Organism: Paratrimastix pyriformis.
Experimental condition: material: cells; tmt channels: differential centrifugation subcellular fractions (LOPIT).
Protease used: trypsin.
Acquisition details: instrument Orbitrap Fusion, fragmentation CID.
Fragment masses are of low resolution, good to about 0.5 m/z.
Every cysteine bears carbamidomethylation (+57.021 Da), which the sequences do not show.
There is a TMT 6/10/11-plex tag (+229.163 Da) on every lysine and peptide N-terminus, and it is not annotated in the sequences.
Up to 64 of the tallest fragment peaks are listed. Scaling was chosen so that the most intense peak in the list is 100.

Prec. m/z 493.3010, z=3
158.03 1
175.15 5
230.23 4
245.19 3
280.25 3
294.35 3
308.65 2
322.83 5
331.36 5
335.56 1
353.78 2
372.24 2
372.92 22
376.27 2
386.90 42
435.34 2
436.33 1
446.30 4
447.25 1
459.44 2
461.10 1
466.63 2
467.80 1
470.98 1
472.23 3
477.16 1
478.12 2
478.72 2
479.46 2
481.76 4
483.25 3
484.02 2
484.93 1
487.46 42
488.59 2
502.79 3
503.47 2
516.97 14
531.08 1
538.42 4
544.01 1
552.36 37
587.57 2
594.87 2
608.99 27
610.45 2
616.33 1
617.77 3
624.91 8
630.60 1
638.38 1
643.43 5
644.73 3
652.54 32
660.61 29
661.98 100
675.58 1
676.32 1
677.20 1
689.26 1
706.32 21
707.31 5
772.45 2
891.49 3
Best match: KGQPYAISR - 99%
Elemental formula: C61[13C]8H114N16[15N]2O17
Monoisotopic mass: 1476.8818 Da
Cleavages seen: 8 of 8
Taxon: Paratrimastix pyriformis
Observed mass: 1476.881 Da
Peaks accounted for: 175.15 [y1 +R] | 706.32 [y6] | 353.78 [y6++] | 891.49 [y8 +GQ] | 294.35 [b1++ +K] | 322.83 [b2++ +G] | 772.45 [b3 +Q] | 386.90 [b3++] | 435.34 [b4++ +P] | 516.97 [b5++ +Y] | 552.36 [b6++ +A] | 608.99 [b7++ +I] | 652.54 [b8++ +S] | 245.19 [y2-NH3] | 643.43 [b8-H2O++] | 487.46 [precursor-H2O+++] | 707.31 [y6 13C]